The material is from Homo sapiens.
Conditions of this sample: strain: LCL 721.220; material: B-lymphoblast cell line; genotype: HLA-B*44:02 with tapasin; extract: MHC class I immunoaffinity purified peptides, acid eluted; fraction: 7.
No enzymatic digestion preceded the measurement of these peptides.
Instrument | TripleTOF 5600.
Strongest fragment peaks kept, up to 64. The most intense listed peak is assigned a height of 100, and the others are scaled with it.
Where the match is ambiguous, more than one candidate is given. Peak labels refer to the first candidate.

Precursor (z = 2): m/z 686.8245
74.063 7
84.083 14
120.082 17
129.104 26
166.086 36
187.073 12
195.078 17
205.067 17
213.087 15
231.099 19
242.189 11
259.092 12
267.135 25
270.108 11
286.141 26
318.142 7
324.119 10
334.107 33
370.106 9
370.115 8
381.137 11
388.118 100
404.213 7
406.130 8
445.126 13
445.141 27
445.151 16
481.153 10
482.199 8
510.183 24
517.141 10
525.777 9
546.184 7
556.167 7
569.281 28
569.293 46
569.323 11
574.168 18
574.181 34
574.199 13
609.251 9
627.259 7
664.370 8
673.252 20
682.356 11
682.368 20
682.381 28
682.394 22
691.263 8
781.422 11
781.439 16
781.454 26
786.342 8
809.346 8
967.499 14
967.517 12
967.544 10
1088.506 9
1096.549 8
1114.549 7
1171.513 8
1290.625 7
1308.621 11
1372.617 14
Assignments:
120.08 → F immonium
166.09 → y1
187.07 → int(GE)
205.07 → int(M[Oxidation]G)
231.10 → a2
242.19 → int(LK)
259.09 → b2
267.14 → y2
286.14 → int(GEV)
334.11 → int(EM[Oxidation]G)
388.12 → b3-H2O
404.21 → int(KSST)
406.13 → b3
445.14 → b4-H2O
569.29 → y5
574.18 → b5-H2O
664.37 → y6-H2O
673.25 → b6-H2O
682.38 → y6
691.26 → b6
781.44 → y7
786.34 → b7-H2O
967.52 → y9
1088.51 → b10-H2O
1096.55 → y10-H2O
1114.55 → y10
Possible peptides:
1. EEM[Oxidation]GEVLKSSTF (prob. 50%)
2. EEM[Oxidation]GEVIKSSTF (prob. 50%)
Mass alone cannot separate the I and L versions.
Observed mass: 1371.634 Da